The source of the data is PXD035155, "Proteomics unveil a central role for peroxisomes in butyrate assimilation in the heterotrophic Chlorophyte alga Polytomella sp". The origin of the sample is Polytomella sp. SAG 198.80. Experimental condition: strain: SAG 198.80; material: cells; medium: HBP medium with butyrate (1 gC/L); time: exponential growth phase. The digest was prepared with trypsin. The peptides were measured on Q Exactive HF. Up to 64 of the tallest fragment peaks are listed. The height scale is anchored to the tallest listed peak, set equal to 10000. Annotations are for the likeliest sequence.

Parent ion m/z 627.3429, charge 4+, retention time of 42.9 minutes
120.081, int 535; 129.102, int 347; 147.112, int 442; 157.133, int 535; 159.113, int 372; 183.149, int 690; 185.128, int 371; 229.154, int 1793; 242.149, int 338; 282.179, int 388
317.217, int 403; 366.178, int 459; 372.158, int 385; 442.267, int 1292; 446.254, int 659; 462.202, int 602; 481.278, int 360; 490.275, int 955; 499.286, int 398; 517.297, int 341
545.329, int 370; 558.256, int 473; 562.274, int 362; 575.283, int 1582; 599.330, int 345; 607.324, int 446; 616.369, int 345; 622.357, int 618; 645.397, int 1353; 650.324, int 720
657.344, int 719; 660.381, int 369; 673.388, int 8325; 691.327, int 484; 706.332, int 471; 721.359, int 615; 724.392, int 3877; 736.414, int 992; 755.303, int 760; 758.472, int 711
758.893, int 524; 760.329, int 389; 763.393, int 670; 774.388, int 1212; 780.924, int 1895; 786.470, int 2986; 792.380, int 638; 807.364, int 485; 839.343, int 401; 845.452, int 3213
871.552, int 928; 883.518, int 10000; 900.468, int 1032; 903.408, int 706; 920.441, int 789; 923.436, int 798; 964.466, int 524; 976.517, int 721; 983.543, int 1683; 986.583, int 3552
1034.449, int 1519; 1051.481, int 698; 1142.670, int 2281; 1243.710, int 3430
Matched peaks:
| m/z | ion |
|---|---|
| 129.102 | y1-H2O |
| 147.112 | y1 |
| 242.149 | b2 |
| 499.286 | y4-H2O |
| 517.297 | y4 |
| 607.324 | b5 |
| 622.357 | y11^2+ |
| 645.397 | y5 |
| 758.472 | y6 |
| 871.552 | y7 |
| 986.583 | y8 |
| 1142.670 | y10 |
| 1243.710 | y11 |
Suggested sequence: IQVEHPVTEMVTGVDLIKEQIK (confidence 90%)
Mods: none
Calculated mass: 2505.3513 Da
Precursor mass error: -3.5 ppm
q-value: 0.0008
Neutral mass: 2505.342 Da
Order taken from the database: I1-Q2, V3-H5, P6-V11, G13-V14, E19-I21